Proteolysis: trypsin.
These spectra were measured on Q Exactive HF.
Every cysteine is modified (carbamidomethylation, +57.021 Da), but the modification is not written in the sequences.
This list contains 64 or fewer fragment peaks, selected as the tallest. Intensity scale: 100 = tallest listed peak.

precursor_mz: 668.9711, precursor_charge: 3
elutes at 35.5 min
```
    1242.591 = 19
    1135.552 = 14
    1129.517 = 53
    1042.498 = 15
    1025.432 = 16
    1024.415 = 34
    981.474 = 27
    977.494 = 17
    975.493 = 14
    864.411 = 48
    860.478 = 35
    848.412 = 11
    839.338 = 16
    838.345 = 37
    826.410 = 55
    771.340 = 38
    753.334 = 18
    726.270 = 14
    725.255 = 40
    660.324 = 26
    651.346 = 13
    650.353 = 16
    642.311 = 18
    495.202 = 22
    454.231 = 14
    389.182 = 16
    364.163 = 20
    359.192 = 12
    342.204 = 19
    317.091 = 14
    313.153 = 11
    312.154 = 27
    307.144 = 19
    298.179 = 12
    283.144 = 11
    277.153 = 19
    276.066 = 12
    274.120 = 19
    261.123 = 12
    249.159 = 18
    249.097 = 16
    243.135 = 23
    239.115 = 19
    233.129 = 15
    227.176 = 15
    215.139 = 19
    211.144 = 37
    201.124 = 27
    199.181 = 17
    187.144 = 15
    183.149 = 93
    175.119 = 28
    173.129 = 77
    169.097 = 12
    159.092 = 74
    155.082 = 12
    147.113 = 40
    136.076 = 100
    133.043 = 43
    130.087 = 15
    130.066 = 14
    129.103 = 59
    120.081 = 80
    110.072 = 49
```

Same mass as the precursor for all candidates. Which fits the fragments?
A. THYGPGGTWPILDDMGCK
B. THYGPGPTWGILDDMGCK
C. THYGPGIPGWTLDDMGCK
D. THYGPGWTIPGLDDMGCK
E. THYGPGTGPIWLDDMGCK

The answer is E, THYGPGTGPIWLDDMGCK. Number of matched b and y ions: 8 for A, 7 for B, 7 for C, 7 for D and 10 for E.

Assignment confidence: almost certain
Explained peaks: y1 147.113 | y2 307.144 | y3 364.163 | y4 495.202 | y6 725.255 | y7 838.345 | y8 1024.415 | b2 239.115 | b8 771.340 | b10 981.474 | y1-H2O 129.103 | y1-NH3 130.087 | b8-H2O 753.334 | immonium H 110.072 | immonium C(cam) 133.043 | immonium Y 136.076 | immonium W 159.092